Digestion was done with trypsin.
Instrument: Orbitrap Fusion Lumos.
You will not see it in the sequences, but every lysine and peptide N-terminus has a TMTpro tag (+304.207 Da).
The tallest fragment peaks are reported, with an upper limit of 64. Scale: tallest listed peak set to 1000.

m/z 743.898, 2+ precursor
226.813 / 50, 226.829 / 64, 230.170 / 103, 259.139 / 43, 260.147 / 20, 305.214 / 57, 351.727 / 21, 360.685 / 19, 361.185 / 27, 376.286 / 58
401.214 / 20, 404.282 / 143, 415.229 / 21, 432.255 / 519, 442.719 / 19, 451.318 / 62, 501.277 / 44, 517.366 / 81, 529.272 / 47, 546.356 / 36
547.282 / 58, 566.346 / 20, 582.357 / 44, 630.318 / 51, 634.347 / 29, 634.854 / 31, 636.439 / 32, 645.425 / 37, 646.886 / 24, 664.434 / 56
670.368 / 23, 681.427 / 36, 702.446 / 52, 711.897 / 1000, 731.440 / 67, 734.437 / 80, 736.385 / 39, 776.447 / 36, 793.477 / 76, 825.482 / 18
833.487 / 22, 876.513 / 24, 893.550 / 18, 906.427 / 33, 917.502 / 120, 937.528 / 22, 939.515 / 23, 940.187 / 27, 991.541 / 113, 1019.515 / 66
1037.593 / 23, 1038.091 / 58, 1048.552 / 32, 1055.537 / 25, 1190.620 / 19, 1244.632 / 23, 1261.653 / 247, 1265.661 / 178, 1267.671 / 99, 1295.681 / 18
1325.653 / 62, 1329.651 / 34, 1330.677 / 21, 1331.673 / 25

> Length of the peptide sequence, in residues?
A total of 10 residues.

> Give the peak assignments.
711.897 precursor-CH4SO 2+ | 432.255 y4 | 404.282 b1 | 991.541 b6-CH4SO | 517.366 b2 | 793.477 b4 | 1019.515 y9-CH4SO | 376.286 a1 | 547.282 y5 | 305.214 cleaved tag | 664.434 b3 | 630.318 y6-CH4SO | 529.272 y5-H2O | 259.139 y2-NH3 | 906.427 y8-CH4SO | 636.439 a3 | 1055.537 b6 | 876.513 b5-CH4SO | 415.229 y4-NH3

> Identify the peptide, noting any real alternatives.
1) VLFEM[Oxidation]N[Deamidated]GVTR	firm

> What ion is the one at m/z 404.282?
The peak at m/z 404.282 is b1: the first residue (V), charge 1+.

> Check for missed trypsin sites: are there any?
Missed sites: 0.

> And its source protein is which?
Large ribosomal subunit protein uL16 (rplP, Q6MJ21), residues 102 to 111.